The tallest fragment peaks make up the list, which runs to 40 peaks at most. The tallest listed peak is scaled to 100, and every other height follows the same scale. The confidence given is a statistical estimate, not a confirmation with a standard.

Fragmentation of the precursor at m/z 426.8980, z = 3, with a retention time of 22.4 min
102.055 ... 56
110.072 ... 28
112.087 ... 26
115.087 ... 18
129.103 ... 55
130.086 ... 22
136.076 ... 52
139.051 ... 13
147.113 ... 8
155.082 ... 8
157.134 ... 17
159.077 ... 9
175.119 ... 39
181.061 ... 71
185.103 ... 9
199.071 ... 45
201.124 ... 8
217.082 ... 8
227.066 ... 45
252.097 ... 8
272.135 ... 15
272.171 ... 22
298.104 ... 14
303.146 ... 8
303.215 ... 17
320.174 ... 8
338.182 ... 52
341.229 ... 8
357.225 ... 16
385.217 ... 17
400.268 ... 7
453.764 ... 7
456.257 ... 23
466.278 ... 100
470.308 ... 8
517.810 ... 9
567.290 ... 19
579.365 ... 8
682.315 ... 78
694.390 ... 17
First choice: EDALRDIYRK
Est. probability: 99%
Modifications: none
Theoretical neutral mass: 1277.6728 Da
Share of listed intensity explained: 61%
Bonds covered: 6 of 9
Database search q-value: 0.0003
Residues the ladder does not order: E1-D2, A3-R5
Annotated peaks: [(466.278, "y3"), (682.315, "b6-H2O"), (102.055, "a1"), (129.103, "y1-H2O"), (136.076, "imm Y"), (227.066, "b2-H2O"), (112.087, "imm R-NH3"), (456.257, "int(DALR)"), (130.086, "y1-NH3"), (567.290, "b5-H2O"), (303.215, "y2"), (694.390, "y5"), (385.217, "int(LRD)"), (272.135, "int(RD)"), (298.104, "b3-H2O"), (517.810, "y8 2+"), (147.113, "y1"), (320.174, "int(YR)"), (579.365, "y4"), (341.229, "int(ALR)"), (217.082, "a2")]

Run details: The biological material was derived from Microbacterium sp. Experimental condition: strain: HG3. The proteins had been digested by trypsin. The instrument in this experiment was Q Exactive HF.